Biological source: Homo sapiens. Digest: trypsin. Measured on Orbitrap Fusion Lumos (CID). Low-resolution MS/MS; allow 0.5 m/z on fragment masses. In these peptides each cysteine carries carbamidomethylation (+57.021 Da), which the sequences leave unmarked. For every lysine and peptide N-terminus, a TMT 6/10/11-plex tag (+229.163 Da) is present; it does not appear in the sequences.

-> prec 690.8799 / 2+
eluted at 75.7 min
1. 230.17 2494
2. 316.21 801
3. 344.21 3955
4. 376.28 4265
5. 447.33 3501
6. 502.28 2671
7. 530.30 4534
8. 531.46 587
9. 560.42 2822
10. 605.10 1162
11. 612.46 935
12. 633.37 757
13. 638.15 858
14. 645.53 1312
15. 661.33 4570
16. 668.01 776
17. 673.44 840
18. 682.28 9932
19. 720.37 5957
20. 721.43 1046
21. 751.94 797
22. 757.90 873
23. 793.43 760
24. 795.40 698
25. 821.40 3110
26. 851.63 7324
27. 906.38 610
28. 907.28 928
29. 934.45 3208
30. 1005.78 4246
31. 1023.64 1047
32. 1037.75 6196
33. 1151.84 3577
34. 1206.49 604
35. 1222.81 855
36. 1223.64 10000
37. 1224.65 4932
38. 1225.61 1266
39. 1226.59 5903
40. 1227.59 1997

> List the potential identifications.
NWMCLAK
Confidence: very strong

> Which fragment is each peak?
316.21 a1+, 344.21 b1+, 376.28 y1+, 447.33 y2+, 502.28 a2+, 530.30 b2+, 531.46 b2+ isotope, 560.42 y3+, 633.37 a3+, 661.33 b3+, 682.28 prec-H2O++, 720.37 y4+, 721.43 y4+ isotope, 793.43 a4+, 821.40 b4+, 851.63 y5+, 906.38 a5+, 934.45 b5+, 1037.75 y6+